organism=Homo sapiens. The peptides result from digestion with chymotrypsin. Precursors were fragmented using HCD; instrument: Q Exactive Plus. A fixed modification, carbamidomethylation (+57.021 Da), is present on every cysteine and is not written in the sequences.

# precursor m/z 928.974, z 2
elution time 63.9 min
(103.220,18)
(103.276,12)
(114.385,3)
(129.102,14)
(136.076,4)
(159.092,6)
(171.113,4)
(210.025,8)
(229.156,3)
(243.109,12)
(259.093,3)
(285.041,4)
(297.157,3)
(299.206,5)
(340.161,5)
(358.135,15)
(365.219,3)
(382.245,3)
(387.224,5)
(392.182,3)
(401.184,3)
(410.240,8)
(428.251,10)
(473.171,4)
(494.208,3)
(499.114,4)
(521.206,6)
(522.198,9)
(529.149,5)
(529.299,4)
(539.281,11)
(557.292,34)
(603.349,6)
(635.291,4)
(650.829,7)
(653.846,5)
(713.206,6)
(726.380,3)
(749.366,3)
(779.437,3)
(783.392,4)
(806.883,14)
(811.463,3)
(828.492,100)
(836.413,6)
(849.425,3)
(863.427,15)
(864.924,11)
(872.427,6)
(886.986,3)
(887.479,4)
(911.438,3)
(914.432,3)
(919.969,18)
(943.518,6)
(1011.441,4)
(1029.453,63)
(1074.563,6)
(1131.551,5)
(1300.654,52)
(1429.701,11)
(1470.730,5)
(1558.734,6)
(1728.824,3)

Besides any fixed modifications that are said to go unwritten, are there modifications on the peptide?
Modifications to report: none.

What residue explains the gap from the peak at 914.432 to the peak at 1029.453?
Gap: 115.021 | Match: aspartate (D) | Residue mass: 115.027

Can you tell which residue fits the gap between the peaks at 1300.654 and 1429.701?
Gap 129.047: glutamate (E), residue mass 129.043.

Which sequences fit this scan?
KGLEEPEMDPKSRDLL
Chance of being right: 0.99

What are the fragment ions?
828.492 is y7, 1029.453 is b9, 1300.654 is y11, 557.292 is b5, 919.969 is prec-H2O²⁺, 863.427 is b15²⁺, 806.883 is b14²⁺, 864.924 is y15²⁺, 539.281 is b5-H2O, 1429.701 is y12, 428.251 is b4, 410.240 is b4-H2O, 650.829 is y11²⁺, 943.518 is y8, 603.349 is y5, 836.413 is y14²⁺, 1558.734 is y13, 1074.563 is y9, 299.206 is b3, 1011.441 is b9-H2O, 473.171 is internal PEMD, 529.299 is a5, 171.113 is internal GL, 783.392 is b7, 914.432 is b8, 259.093 is internal EE, 1728.824 is y15, 811.463 is y7-NH3, 749.366 is b13²⁺